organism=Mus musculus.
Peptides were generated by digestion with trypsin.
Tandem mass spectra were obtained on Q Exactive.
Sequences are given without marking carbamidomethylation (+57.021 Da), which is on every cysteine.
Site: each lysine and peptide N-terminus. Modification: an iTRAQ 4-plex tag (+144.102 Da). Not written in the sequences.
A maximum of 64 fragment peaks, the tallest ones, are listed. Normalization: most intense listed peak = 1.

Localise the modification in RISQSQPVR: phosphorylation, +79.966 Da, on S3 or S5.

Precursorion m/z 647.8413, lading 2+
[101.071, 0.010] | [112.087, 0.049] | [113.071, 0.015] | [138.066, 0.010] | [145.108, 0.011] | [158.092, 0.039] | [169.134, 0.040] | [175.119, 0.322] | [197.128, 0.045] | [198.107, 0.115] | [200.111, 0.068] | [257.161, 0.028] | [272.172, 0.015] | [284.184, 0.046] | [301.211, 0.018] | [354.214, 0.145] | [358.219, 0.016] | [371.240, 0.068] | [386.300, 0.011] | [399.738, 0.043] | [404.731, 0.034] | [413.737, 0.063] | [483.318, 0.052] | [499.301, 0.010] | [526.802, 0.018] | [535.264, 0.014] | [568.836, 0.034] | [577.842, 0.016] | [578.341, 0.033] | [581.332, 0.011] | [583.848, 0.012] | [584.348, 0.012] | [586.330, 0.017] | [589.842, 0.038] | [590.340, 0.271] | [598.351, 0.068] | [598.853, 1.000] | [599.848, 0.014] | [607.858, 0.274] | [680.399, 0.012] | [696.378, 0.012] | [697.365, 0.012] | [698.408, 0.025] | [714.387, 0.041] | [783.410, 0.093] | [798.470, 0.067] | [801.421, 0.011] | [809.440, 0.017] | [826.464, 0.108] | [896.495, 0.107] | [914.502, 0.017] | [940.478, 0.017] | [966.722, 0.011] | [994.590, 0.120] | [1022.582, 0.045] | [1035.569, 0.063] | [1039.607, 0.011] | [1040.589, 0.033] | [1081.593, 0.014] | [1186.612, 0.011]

Take y5 at 586.330 and y6 at 714.387: this evidence fits S3 and not S5. RIS[Phospho]QSQPVR, modified at S3.

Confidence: very high, 99%
Peak assignments:
* 101.071 = Q immonium
* 112.087 = R-NH3 immonium
* 145.108 = tag ion
* 158.092 = y1-NH3
* 169.134 = internal PV-CO
* 175.119 = y1
* 197.128 = internal PV
* 257.161 = y2-NH3
* 301.211 = b1
* 354.214 = y3-NH3
* 371.240 = y3
* 386.300 = a2
* 413.737 = b6-H3PO4++
* 483.318 = b3-H3PO4
* 499.301 = y4
* 586.330 = y5
* 598.853 = parent-H3PO4++
* 696.378 = y6-H2O
* 697.365 = y6-NH3
* 698.408 = b5-H3PO4
* 714.387 = y6
* 783.410 = y7-H3PO4
* 826.464 = b6-H3PO4
* 896.495 = y8-H3PO4
* 1022.582 = b8-H3PO4